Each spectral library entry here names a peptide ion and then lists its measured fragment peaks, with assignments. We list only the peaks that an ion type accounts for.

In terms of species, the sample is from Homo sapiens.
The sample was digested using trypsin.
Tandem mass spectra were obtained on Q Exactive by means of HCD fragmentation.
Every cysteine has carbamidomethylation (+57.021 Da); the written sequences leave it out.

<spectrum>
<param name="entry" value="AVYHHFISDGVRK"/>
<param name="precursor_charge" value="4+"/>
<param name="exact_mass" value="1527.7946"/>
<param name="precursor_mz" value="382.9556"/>
<mz_array>110.071 120.081 129.102 136.075 143.118 171.112 230.155 257.139 273.134 275.125 285.134 301.129 331.184 399.215 422.192 438.187 459.303 529.789 574.329 585.255 598.320 643.350 661.361 774.444 921.513</mz_array>
<intensity_array>66 54 12 54 96 14 22 12 9 17 21 35 11 9 9 47 62 25 31 23 9 11 100 24 23</intensity_array>
<assignment>"immonium H" "immonium F" "y1-18" "immonium Y" "a2" "b2" "y4(2+)" "int(HF-28)" "int(YH-28)" "int(HH)" "int(HF)" "int(YH)" "y6(2+)" "y10(3+)" "int(HHF)" "int(YHH)" "y4" "y9(2+)" "y5" "int(YHHF)" "y10(2+)" "y6-18" "y6" "y7" "y8"</assignment>
</spectrum>
Confidence: 0.99